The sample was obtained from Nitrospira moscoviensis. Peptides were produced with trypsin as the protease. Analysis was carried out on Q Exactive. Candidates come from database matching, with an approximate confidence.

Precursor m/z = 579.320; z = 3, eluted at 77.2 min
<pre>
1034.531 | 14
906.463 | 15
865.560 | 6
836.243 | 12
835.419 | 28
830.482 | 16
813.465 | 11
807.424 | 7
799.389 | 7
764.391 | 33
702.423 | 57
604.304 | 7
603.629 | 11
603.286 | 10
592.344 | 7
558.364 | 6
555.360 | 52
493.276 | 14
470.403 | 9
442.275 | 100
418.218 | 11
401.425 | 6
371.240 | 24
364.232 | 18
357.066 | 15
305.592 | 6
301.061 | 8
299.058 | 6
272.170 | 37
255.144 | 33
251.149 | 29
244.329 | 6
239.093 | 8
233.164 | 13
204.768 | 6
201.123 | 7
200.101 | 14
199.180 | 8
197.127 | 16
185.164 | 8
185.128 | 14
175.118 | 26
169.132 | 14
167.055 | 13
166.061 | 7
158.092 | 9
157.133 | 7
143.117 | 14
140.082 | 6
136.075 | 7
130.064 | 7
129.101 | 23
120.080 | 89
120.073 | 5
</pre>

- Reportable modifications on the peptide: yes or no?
  No modification to report.

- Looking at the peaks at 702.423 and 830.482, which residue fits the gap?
  The gap is 128.059, which matches glutamine (Q), residue mass 128.059.

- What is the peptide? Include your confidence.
  LHLEVGDAAQFIAVPR
How sure: 0.99
Not ruled out: none in contention

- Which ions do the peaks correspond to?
  120.080 = imm. F, 157.133 = int IA-CO, 158.092 = y1-NH3, 169.132 = int VP-CO, 175.118 = y1, 185.128 = int IA, 197.127 = int VP, 200.101 = int AQ, 251.149 = b2, 255.144 = y2-NH3, 272.170 = y2, 364.232 = b3, 371.240 = y3, 418.218 = b8 2+, 442.275 = y4, 493.276 = b4, 555.360 = y5, 592.344 = b5, 702.423 = y6, 764.391 = b7, 813.465 = y7-NH3, 830.482 = y7, 835.419 = b8, 906.463 = b9, 1034.531 = b10